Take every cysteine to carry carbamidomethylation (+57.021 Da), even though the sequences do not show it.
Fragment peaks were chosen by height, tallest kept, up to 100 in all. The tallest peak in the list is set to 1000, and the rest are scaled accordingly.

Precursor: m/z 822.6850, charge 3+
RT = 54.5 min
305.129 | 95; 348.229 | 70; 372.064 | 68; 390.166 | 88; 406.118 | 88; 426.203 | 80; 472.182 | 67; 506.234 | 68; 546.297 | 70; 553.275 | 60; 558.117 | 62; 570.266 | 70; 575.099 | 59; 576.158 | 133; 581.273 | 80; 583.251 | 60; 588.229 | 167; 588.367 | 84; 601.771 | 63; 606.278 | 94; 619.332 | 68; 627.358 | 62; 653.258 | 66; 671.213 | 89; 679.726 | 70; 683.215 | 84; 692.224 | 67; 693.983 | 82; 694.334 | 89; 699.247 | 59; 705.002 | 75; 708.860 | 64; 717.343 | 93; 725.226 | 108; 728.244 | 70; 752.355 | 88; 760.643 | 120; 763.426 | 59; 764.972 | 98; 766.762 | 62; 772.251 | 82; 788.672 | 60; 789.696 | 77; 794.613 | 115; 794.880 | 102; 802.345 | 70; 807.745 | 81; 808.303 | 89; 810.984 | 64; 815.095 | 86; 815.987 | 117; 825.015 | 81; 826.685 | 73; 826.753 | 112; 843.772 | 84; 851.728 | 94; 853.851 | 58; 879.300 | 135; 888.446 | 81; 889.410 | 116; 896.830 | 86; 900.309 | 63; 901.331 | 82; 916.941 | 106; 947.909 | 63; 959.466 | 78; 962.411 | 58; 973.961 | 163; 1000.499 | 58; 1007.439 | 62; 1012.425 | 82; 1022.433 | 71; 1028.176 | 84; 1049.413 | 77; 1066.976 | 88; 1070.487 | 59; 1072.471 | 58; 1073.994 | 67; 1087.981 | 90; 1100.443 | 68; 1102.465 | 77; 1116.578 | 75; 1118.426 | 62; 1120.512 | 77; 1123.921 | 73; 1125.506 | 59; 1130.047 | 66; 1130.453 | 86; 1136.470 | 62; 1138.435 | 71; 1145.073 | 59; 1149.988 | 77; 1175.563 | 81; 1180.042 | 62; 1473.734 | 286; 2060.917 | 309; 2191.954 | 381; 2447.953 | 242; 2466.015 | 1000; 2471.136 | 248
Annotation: 406.118 is b3 | 506.234 is y4 | 581.273 is y10(2+) | 653.258 is b11(2+) | 692.224 is b6 | 708.860 is y12(2+) | 794.880 is y14(2+) | 973.961 is y17(2+) | 1087.981 is y19-NH3(2+) | 1473.734 is y13 | 2060.917 is y18 | 2191.954 is y19
Call: NCMNDGWDGRVPVCEAVQCAK
Chance of being right: 0.90
Molecular formula: C99H156N32O34S4
Intensity explained: 18%
Bond coverage: 9 of 20
Order not fixed by the main ion series: N1-C2, D5-G6, R10-V11, P12-V17, Q18-K21

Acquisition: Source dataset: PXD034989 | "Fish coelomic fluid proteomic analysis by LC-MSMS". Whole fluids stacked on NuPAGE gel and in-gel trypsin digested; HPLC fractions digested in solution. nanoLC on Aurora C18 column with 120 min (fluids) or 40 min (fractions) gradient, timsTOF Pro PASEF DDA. Proteins were digested with trypsin. Note that the instrument was timsTOF Pro.